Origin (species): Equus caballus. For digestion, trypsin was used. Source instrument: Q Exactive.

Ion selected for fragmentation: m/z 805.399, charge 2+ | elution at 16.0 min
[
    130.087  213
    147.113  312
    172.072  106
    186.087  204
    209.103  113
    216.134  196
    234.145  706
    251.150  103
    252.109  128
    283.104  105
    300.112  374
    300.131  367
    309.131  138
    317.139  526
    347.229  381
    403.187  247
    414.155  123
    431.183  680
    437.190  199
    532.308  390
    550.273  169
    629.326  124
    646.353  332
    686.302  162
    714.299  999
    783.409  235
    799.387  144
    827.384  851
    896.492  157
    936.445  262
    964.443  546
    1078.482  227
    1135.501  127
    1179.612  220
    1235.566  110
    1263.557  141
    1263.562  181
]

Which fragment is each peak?
147.113 y1, 234.145 y2, 347.229 y3, 532.308 y5, 646.353 y6, 783.409 y7, 896.492 y8, 1179.612 y11, 317.139 b2, 431.183 b3, 714.299 b6, 827.384 b7, 964.443 b8, 1078.482 b9, 1135.501 b10, 1263.562 b11, 130.087 y1-NH3, 216.134 y2-H2O, 629.326 y6-NH3, 300.112 b2-NH3, 414.155 b3-NH3, 403.187 a3, 686.302 a6, 799.387 a7, 936.445 a8, 1235.566 a11, 172.072 internal NG, 186.087 internal GQ, 251.150 internal LH, 252.109 internal HN, 300.131 internal NGQ, 309.131 internal HNG, 437.190 internal HNGQ

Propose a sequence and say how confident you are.
C[Carbamidomethyl]RNPGELHNGQISK
Conf.: 99%

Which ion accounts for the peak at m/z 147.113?
Peak at m/z 147.113, assigned y1: the last residue (K), charge 1+.